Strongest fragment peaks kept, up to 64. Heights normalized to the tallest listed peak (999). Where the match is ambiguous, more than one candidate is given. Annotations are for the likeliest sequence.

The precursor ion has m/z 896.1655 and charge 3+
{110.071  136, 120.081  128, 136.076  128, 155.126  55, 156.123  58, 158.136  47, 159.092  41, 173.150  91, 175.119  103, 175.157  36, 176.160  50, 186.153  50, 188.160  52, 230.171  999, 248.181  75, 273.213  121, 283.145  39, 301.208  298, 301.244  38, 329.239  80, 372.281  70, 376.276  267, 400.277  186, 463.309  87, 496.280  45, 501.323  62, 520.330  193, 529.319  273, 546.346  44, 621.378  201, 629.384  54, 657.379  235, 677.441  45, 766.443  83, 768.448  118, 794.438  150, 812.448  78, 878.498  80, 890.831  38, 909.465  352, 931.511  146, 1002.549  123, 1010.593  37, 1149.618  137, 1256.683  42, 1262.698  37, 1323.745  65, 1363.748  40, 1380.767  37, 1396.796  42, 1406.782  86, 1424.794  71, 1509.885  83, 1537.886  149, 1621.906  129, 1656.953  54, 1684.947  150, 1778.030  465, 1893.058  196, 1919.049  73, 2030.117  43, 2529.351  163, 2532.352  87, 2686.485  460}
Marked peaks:
376.276,y1
463.309,y2
520.330,y3
621.378,y4
768.448,y5
931.511,y6
1002.549,y7
1149.618,y8
1262.698,y9
1363.748,y10
1778.030,y12
1893.058,y13
2030.117,y14
301.208,b1
400.277,b2
529.319,b3
657.379,b4
794.438,b5
909.465,b6
1323.745,b8
1424.794,b9
1537.886,b10
1684.947,b11
878.498,b12(2+)
1919.049,b13
1406.782,b9-18
273.213,a1
372.281,a2
501.323,a3
629.384,a4
766.443,a5
1396.796,a9
1509.885,a10
1656.953,a11
2686.485,parent
110.071,immonium H
120.081,immonium F
136.076,immonium Y
230.171,tag ion
Peptide: [TMT6plex]-AVEQHN[Deamidated]GK[TMT6plex]TIFAYFTGSK[TMT6plex]
Confidence: very high, 99%
Next best: n/a
Modified residues: a TMT 6/10/11-plex tag on the N-terminus, deamidation on N6, a TMT 6/10/11-plex tag on K8 and a TMT 6/10/11-plex tag on K18
Chemical formula: C115[13C]12H195N26[15N]3O34
Calculated mass: 2685.4735 Da
Precursor error: +0.4 ppm
Explained intensity: 81%
Protein: Thioredoxin domain-containing protein 17 (TXNDC17, Q9BRA2)
Residues: 18-35
Measured neutral mass: 2685.475 Da
Order taken from the database: G7-K8

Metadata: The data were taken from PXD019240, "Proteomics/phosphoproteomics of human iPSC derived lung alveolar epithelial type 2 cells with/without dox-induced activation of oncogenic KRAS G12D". Organism(s): Homo sapiens. Experimental condition: strain: iPSC line with NKX2-1 GFP and SFTPC tdTomato reporters; material: iPSC-derived alveolar epithelial type 2 cells; genotype: doxycycline-inducible KRAS G12D in AAVS1; extract: whole proteome; tmt mix: doxycycline vs vehicle. For digestion, trypsin was used. Source instrument: Q Exactive HF-X. Where isotope peaks gave a fragment's charge, it was converted to its singly charged m/z.